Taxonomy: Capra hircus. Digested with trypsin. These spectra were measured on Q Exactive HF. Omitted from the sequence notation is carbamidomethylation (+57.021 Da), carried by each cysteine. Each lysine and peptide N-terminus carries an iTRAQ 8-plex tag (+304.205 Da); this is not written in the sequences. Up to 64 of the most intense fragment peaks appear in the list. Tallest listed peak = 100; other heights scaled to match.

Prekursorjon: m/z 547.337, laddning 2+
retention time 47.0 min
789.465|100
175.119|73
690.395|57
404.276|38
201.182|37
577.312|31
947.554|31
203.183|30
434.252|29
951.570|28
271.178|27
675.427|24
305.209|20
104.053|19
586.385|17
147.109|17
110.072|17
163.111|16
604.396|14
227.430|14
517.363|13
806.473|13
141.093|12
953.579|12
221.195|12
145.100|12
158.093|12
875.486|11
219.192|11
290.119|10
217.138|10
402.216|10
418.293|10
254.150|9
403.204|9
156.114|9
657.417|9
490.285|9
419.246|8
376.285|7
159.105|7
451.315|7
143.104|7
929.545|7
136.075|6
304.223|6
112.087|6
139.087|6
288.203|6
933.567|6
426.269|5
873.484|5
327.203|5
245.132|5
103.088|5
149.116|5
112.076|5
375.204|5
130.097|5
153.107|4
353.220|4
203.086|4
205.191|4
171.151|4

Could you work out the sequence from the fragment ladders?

The precursor is at m/z 547.337, its charge is 2+, and its neutral mass is 1092.659 Da.

y ladder (C-terminus first), start = water + proton (19.018):
y1 175.119: +156.101 = R
y2 288.203: +113.084 = L/I
y3 419.246: +131.043 = M
y4 490.285: +71.039 = A
y5 577.312: +87.027 = S
y6 690.395: +113.083 = L/I
Gap from the last y ion to MH+: 403.27 = V with the terminal +304.21

b ladder from the N-terminus, baseline proton = 1.007:
b1 404.276: +403.269 = V with the terminal +304.21
b2 517.363: +113.087 = L/I
b3 604.396: +87.033 = S
b4 675.427: +71.031 = A
b5 806.473: +131.046 = M
Difference between MH+ less water and the last b ion: 269.18 = a mass that would fit L/I + R

VLSAMIR, calculated mass 1092.663 Da, is the peptide that was matched. Caveat: nothing in these steps tells L from I.

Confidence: 98%
Annotation: 175.12 [y1], 288.20 [y2], 419.25 [y3], 490.29 [y4], 577.31 [y5], 690.40 [y6], 404.28 [b1], 517.36 [b2], 604.40 [b3], 675.43 [b4], 806.47 [b5], 158.09 [y1-NH3], 271.18 [y2-NH3], 402.22 [y3-NH3], 586.39 [b3-H2O], 657.42 [b4-H2O], 376.29 [a1], 290.12 [int SAM], 403.20 [int LSAM], 104.05 [imm(M)], 112.09 [imm(R-NH3)]